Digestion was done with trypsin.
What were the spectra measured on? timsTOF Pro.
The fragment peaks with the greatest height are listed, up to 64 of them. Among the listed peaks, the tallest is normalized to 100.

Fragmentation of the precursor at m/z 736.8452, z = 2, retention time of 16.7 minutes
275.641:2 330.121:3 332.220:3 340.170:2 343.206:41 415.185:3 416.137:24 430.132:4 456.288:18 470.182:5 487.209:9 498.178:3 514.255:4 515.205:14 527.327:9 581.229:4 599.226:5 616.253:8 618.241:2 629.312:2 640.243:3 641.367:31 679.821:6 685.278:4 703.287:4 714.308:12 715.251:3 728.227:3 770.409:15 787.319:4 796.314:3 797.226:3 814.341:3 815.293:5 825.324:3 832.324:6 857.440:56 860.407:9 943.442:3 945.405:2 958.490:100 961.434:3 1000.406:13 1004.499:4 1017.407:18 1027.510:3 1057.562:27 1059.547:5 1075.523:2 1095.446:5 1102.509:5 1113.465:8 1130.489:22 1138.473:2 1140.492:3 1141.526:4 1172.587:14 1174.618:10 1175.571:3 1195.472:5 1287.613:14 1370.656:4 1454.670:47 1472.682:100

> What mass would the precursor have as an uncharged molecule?
Mass (neutral) 1471.676 Da, computed as (m/z − 1.00728) × 2.

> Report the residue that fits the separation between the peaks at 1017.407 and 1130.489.
Observed difference: 113.082. Matching residue: leucine or isoleucine (L/I). Residue mass: 113.084.

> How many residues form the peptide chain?
A total of 14 residues.

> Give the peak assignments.
343.206 → y3
416.137 → b4
456.288 → y4
487.209 → a5
498.178 → b5-NH3
515.205 → b5
527.327 → y5
599.226 → b6-NH3
616.253 → b6
641.367 → y6
679.821 → y13++
685.278 → b7-H2O
703.287 → b7
770.409 → y7
815.293 → b8-NH3
832.324 → b8
857.440 → y8
958.490 → y9
1017.407 → b10
1057.562 → y10
1113.465 → b11-NH3
1130.489 → b11
1172.587 → y11
1287.613 → y12
1472.682 → precursor

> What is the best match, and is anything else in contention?
  NADDVTSENALPAR (prob. 99%)

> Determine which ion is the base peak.
You are looking at y9 at m/z 958.490, which corresponds to the last 9 residues (TSENALPAR), charge 1+.

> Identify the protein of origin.
Tryptophan synthase (PDIGIT_LOCUS1452, A0A9W4U3N2), residues 314 to 327.